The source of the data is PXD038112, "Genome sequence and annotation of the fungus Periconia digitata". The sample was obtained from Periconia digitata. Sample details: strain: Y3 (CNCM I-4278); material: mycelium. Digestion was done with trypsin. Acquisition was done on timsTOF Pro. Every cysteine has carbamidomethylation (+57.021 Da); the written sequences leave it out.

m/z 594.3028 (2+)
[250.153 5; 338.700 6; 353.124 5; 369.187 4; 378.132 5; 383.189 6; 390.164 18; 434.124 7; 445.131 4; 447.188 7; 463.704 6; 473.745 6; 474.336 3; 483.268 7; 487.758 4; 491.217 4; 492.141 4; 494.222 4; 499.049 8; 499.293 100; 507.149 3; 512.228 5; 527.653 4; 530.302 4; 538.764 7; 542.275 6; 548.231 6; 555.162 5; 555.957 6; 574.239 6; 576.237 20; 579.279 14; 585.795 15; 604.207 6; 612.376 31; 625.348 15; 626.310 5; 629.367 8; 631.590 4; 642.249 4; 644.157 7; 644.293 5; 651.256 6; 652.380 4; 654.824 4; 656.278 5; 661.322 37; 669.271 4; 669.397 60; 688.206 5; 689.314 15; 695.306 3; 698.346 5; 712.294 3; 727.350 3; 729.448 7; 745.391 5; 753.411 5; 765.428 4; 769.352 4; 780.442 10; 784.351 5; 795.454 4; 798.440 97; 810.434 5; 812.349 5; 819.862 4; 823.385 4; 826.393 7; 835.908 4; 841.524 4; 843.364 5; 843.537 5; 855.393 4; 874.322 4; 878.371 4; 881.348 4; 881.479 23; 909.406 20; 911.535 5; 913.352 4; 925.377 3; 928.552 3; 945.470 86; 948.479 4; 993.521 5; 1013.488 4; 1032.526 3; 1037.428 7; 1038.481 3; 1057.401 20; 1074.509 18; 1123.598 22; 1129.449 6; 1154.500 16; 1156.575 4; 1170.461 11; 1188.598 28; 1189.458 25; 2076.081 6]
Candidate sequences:
1) LEM[+15.9949]EGLPNLR, probability 99%
Modified residues: oxidation on M3
Elemental formula: C50H86N14O17S
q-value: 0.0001
From protein: Uncharacterized protein (PDIGIT_LOCUS11428, A0A9W4XRT3)
Observed mass: 1186.591 Da
Order not shown by the fragments: P7-L9
Annotation: 499.293: y4, 612.376: y5, 669.397: y6, 798.440: y7, 945.470: y8, 1074.509: y9, 390.164: b3, 689.314: b6, 1013.488: b9, 652.380: y6-NH3, 881.479: y8-CH4SO, 512.228: b5-CH4SO, 585.795: p-NH3^2, 447.188: internal M[+15.9949]EGL